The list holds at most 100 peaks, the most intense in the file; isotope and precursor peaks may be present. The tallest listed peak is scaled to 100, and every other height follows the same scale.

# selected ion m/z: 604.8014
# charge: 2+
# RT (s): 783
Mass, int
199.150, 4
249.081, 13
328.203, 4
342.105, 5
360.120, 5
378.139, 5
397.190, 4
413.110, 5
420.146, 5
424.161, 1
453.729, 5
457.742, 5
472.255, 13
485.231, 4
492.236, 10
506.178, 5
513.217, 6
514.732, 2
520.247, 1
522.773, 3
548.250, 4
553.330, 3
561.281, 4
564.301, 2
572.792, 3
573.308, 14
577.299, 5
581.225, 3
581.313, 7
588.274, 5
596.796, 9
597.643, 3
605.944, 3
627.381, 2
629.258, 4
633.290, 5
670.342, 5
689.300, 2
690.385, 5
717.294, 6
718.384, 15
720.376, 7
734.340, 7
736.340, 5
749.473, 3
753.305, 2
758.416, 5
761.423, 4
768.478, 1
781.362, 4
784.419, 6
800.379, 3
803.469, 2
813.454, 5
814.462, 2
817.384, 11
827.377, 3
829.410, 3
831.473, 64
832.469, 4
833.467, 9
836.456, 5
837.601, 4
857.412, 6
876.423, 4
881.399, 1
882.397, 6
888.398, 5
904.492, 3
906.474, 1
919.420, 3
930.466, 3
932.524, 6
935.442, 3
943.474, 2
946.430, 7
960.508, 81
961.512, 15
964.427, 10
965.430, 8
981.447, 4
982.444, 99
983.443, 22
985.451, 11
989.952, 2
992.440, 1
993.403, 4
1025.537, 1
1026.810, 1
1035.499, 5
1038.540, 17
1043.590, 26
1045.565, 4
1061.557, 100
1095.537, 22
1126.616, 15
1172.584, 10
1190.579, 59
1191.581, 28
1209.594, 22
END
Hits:
1) LITKDM[Oxidation]IETE - secure
Mods: oxidation on M6
Elemental formula: C51H89N11O20S
Share of listed intensity explained: 49%
From protein: Pseudouridylate synthase 1 homolog (pus-1, Q9XXN0)
Precursor neutral mass: 1207.588 Da
Residues the ladder does not order: D5-M6
Assigned peaks:
- b8-NH3 2+, 472.26
- b9-NH3 2+, 522.77
- b5-H2O, 553.33
- y6-CH4SO, 689.30
- a6, 690.39
- b6, 718.38
- y6, 753.31
- a7, 803.47
- b7-H2O, 813.45
- b7-H2O iso1, 814.46
- b7, 831.47
- b7 iso1, 832.47
- y7, 881.40
- a8, 932.52
- b8-NH3, 943.47
- b8, 960.51
- b8 iso1, 961.51
- y8-H2O, 964.43
- y8-H2O iso1, 965.43
- y8, 982.44
- y8 iso1, 983.44
- b9, 1061.56
- y9, 1095.54

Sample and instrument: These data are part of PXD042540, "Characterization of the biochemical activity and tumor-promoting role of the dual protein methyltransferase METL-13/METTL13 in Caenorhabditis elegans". Sample species: Caenorhabditis elegans. The digesting enzyme was Glu-C.